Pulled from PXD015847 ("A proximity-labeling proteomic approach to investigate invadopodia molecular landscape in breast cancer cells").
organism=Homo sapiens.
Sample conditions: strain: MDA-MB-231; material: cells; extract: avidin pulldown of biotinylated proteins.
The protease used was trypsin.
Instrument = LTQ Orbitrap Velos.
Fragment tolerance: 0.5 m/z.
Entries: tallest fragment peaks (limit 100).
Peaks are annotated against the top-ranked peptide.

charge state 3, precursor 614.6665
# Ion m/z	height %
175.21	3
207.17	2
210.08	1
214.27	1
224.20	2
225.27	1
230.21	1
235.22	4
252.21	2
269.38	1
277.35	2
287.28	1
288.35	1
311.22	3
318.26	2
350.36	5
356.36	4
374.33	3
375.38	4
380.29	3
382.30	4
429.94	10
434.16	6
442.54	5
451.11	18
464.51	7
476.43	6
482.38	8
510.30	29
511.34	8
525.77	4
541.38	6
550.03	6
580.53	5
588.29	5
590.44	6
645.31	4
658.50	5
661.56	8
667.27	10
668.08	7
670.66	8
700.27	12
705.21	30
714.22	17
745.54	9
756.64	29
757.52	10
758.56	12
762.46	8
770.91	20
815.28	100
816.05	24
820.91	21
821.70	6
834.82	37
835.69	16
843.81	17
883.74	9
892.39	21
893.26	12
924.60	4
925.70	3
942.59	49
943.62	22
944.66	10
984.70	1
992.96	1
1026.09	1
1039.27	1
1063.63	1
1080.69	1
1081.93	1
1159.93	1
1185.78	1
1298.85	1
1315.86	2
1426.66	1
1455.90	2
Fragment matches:
y1: 175.21
y4^2: 252.21
y7: 758.56
y9: 942.59
y10^2: 550.03
y12^2: 667.27
y15^2: 815.28
b2: 311.22
b3: 382.30
b4: 510.30
b7^2: 451.11
b12^2: 670.66
b13^2: 714.22
b15^2: 834.82
y9-H2O: 924.60
b13-H2O^2: 705.21
b4 M+1: 511.34
y9 M+1: 943.62
Matches:
1. [Carbamidomethyl]-RPAQPHRPSPASSLQR, probability 0.85
2. other, probability 0.15
Modifications: carbamidomethylation on the N-terminus | Chemical formula: C77H128N30O23 | Calculated mass: 1840.9769 Da | Error: +0.4 ppm | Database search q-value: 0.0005 | Protein's organism: Homo sapiens | Neutral mass: 1840.978 Da